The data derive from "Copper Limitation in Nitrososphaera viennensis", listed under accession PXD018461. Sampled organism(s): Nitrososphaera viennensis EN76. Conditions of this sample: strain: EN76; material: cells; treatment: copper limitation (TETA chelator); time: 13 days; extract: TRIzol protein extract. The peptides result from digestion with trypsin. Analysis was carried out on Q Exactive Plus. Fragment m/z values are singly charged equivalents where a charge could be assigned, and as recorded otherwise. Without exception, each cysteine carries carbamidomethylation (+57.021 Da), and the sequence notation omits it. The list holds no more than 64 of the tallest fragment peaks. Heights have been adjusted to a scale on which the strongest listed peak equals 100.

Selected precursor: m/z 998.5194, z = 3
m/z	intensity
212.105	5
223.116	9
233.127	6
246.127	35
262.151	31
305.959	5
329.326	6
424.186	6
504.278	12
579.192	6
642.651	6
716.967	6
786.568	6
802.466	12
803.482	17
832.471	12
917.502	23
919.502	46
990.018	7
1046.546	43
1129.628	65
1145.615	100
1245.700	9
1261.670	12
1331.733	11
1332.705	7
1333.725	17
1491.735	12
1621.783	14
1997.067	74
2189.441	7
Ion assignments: y2 (262.151); y4 (504.278); y7 (802.466); y8 (917.502); y9 (1046.546); y10 (1145.615); y12 (1331.733); y13 (1491.735); b7 (832.471); b8 (919.502); b10 (1129.628)
Ranking:
* LRNLTYASPIMLECSVVEDGKILESR | highly likely
Explained intensity: 58% | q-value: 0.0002 | Species: Nitrososphaera viennensis | Order not shown by the fragments: L1-A7, P9-I10, M11-E13, S15-V16, G20-I22, L23-E24, S25-R26